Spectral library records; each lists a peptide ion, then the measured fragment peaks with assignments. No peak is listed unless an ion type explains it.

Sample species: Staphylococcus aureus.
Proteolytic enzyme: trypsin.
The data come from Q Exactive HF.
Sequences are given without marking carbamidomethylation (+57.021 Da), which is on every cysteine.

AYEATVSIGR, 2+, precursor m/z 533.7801
```text
84.045, 15 [Imm-E-H2O];
86.097, 100 [Imm-L/I];
102.055, 12 [Imm-E];
112.087, 9 [Imm-R-NH3];
136.076, 90 [Imm-Y];
158.093, 9 [y1-NH3+];
175.119, 35 [y1+];
183.113, 11 [int. TV-H2O];
201.124, 45 [int. TV];
207.113, 56 [a2+];
235.108, 18 [b2+];
432.257, 15 [y4+];
531.326, 10 [y5+];
632.373, 16 [y6+];
703.409, 17 [y7+];
832.453, 13 [y8+]
```
Reliability: confident, 98%

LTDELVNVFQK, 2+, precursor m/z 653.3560
```text
120.081, 33 [Imm-F];
129.102, 22 [y1-H2O+];
130.086, 19 [y1-NH3+];
147.113, 27 [y1+];
186.124, 24 [int. VN-CO];
187.144, 100 [a2+];
189.087, 14 [int. TD-CO];
197.129, 30 [b2-H2O+];
214.119, 60 [int. VN];
215.139, 46 [b2+];
217.082, 54 [int. TD];
243.134, 16 [int. EL];
245.077, 59 [int. DE];
257.161, 26 [y2-H2O+];
258.145, 43 [y2-NH3+];
275.171, 35 [y2+];
276.134, 35 [int. FQ];
312.156, 32 [b3-H2O+];
313.187, 28 [int. VNV];
327.202, 22 [int. LVN];
330.166, 25 [b3+];
346.124, 44 [int. TDE];
358.161, 49 [int. DEL];
361.187, 17 [int. NVF];
422.240, 84 [y3+];
441.198, 17 [b4-H2O+];
457.229, 15 [int. DELV];
459.208, 34 [b4+];
521.308, 25 [y4+];
635.351, 56 [y5+];
734.419, 45 [y6+];
847.504, 29 [y7+];
1091.574, 20 [y9+]
```
Reliability: confident, 99%